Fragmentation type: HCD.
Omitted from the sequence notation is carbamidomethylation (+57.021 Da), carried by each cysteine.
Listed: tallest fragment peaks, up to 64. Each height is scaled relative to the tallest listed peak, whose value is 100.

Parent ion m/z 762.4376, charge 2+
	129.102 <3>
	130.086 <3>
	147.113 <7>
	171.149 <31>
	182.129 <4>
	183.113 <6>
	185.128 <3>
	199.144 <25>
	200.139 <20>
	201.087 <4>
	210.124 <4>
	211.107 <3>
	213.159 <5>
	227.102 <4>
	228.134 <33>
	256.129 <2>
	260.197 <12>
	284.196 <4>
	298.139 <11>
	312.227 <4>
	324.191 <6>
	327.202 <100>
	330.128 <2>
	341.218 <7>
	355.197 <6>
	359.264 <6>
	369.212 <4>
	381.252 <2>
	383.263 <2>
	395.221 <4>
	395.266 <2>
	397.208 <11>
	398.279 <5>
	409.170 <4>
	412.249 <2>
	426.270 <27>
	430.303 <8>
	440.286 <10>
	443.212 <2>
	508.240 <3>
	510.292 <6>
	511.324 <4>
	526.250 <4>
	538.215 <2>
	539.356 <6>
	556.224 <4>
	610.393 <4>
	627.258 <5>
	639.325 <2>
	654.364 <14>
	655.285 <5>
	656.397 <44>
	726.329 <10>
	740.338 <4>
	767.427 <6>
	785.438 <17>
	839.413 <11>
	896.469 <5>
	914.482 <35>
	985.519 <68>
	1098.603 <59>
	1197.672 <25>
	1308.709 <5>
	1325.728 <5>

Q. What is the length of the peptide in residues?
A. Number of residues: 14.

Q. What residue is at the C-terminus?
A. Lysine (K)

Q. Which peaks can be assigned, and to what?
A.
y_1 +K: 147.113
y_2 +L: 260.197
y_3 +V: 359.264
y_4 +A: 430.303
y_6 +PE: 656.397
y_7 +E: 785.438
y_8 +E: 914.482
y_9 +A: 985.519
y_10 +L: 1098.603
y_11 +V: 1197.672
y_12 +Q: 1325.728
b_2 +VV: 199.144
b_3 +Q: 327.202
b_4 +V: 426.270
b_5 +L: 539.356
b_6 +A: 610.393
y_1-H2O: 129.102
y_1-NH3: 130.086
y_7-H2O: 767.427
y_8-H2O: 896.469
y_12-NH3: 1308.709
y_12-H2O++: 654.364
a_2: 171.149
internal LA: 185.128
internal VQ-CO: 200.139
internal AE: 201.087
internal VL: 213.159
internal EP: 227.102
internal VQ: 228.134
internal VLA: 284.196
internal PEA: 298.139
internal AEE: 330.128
internal QVL: 341.218
internal PEAV: 397.208
internal VQVL: 440.286
internal LAEE: 443.212
internal PEAVL: 510.292

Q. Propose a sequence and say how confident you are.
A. VVQVLAEEPEAVLK
Reliability: secure, 99%

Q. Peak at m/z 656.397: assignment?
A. The peak at m/z 656.397 is the ion y_6, which here means the last 6 residues (PEAVLK), charge 1+.

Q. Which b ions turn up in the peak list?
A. b2, b3, b4, b5 and b6.

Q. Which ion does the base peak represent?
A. m/z 327.202 corresponds to b_3, i.e. the first 3 residues (VVQ), charge 1+.

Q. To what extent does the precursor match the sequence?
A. Theory gives m/z 762.4376; the error is then 0.0 ppm.